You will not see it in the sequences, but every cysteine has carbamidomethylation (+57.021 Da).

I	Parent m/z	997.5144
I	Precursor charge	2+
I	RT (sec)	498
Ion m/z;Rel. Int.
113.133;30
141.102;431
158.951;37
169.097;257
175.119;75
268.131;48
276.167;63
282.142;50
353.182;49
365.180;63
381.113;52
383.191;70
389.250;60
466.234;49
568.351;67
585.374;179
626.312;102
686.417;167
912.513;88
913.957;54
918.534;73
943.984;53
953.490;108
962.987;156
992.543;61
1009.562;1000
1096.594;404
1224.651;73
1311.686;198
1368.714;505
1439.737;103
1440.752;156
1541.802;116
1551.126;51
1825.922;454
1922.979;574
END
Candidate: APPSTTAGSQSPPETPVLTR
Chance of being right: 99%
Close rivals: none close
Mods: none | Theoretical neutral mass: 1993.0116 Da | Explained intensity: 87% | Backbone bonds with an ion: 15 of 19 | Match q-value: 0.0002
Matched peaks: a2 (141.10) | b2 (169.10) | y1 (175.12) | y2 (276.17) | int PPS (282.14) | b4 (353.18) | int PPST (383.19) | y3 (389.25) | y5-NH3 (568.35) | y5 (585.37) | b7 (626.31) | y6 (686.42) | y8 (912.51) | y19-NH3++ (953.49) | y9-NH3 (992.54) | y9 (1009.56) | y10 (1096.59) | y11 (1224.65) | y12 (1311.69) | y13 (1368.71) | y14 (1439.74) | y14 isotope (1440.75) | y18 (1825.92) | y19 (1922.98)

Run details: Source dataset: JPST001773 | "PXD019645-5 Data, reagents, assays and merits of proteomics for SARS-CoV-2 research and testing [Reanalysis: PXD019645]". The sample was digested using trypsin. The mass spectrometer used for acquisition was Orbitrap Fusion Lumos.